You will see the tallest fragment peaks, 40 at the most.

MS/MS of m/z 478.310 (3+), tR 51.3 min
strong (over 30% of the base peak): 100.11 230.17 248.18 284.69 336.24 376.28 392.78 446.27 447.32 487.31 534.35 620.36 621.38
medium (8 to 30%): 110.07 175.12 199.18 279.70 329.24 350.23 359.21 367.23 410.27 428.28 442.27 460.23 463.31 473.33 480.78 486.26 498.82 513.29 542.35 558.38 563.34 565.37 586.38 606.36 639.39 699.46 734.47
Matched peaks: 230.17 (cleaved tag) | 284.69 (b3-H2O²⁺) | 350.23 (b4²⁺) | 376.28 (y1) | 447.32 (y2) | 487.31 (b2) | 534.35 (y3) | 558.38 (a3) | 586.38 (b3) | 621.38 (y4) | 699.46 (b4)
Putative peptide: EK(+229.16)VLLSSAK(+229.16) [95%]
Calculated mass: 1431.9067 Da
Share of listed intensity explained: 44%
Bonds covered: 7 of 8
Source protein: Albumin (ALB, P49822)
Protein's organism: Canis lupus

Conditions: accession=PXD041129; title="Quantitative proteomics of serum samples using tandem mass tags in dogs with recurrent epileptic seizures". The biological source of the sample is Canis lupus. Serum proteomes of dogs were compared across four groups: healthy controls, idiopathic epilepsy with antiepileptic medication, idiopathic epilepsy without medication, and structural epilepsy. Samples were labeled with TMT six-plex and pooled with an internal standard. The sample: material: serum. Digestion was done with trypsin. Note that the instrument was Q Exactive.